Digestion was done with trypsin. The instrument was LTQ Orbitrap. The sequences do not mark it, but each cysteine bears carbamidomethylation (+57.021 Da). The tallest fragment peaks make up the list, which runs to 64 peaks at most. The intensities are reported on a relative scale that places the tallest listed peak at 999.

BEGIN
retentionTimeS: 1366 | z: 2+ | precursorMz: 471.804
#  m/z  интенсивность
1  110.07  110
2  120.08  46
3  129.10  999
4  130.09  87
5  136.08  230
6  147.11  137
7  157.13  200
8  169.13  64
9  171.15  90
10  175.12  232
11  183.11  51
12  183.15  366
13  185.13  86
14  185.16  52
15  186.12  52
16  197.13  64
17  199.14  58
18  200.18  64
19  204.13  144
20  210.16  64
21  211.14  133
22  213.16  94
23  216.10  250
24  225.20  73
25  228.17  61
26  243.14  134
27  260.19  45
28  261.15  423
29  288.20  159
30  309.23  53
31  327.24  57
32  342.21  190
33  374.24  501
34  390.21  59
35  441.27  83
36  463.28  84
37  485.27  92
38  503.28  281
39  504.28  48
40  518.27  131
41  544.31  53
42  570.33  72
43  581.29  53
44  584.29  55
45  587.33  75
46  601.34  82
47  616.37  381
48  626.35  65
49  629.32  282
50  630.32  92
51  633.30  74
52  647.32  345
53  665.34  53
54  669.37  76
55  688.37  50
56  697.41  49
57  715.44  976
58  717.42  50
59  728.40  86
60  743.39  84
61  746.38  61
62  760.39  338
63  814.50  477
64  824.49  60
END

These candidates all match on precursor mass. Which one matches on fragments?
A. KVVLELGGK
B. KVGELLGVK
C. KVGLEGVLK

Answer: A, KVVLELGGK. Match counts for b and y ions: 10 for A, 4 for B and 5 for C.

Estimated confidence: 0.99
Interpreted peaks: y1-H2O = 129.10; y1-NH3 = 130.09; y1 = 147.11; int VV-CO = 171.15; y2-H2O = 186.12; int VV = 199.14; a2 = 200.18; y2 = 204.13; b2-H2O = 210.16; b2-NH3 = 211.14; int VL = 213.16; b2 = 228.17; y5-H2O++ = 243.14; y3 = 261.15; b3-H2O = 309.23; b3 = 327.24; y4 = 374.24; y5-H2O = 485.27; y5 = 503.28; y6 = 616.37; y7 = 715.44; y8 = 814.50